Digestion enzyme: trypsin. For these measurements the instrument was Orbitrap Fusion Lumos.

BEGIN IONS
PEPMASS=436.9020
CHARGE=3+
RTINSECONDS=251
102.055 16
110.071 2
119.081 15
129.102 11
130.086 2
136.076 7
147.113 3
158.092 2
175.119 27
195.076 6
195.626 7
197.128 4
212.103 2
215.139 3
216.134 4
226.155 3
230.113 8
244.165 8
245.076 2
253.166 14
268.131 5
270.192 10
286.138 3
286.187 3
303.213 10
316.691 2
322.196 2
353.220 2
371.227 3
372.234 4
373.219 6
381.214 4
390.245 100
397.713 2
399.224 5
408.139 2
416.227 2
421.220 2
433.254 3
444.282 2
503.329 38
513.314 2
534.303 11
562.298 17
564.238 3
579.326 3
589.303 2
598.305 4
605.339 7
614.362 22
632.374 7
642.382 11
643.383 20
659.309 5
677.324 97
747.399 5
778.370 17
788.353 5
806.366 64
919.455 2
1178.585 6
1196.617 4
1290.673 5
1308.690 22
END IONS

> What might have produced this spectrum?
IRYEDEISKR (confidence 0.99)

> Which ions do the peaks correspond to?
- y(3), 390.245
- b(5), 677.324
- b(6), 806.366
- y(4), 503.329
- y(1), 175.119
- prec, 1308.690
- y(5)-18, 614.362
- b(4), 562.298
- a(6), 778.370
- imm E, 102.055
- b(2)-17, 253.166
- a(4), 534.303
- y(2), 303.213
- b(2), 270.192
- y(5), 632.374
- y(3)^2, 195.626
- imm Y, 136.076
- y(3)-17, 373.219
- y(9)-17, 1178.585
- b(5)-18, 659.309
- y(6), 747.399
- b(6)-18, 788.353
- y(3)-18, 372.234
- internal-SK, 216.134
- y(9)^2, 598.305
- internal-RYED, 564.238
- b(3), 433.254
- y(2)-17, 286.187
- y(9)-18^2, 589.303
- y(5)^2, 316.691
- internal-YED, 408.139
- y(1)-17, 158.092
- internal-ED, 245.076
- b(3)-17, 416.227
- b(7), 919.455

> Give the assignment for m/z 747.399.
The peak at m/z 747.399 belongs to y(6), i.e. the last 6 residues (DEISKR), charge 1+.

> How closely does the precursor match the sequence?
Calculated m/z: 436.9017; error: +0.6 ppm.

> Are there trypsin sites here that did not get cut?
2, on the C-terminal side of R2 and K9.

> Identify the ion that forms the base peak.
The identity of the m/z 390.245 peak is y(3): the last 3 residues (SKR), charge 1+.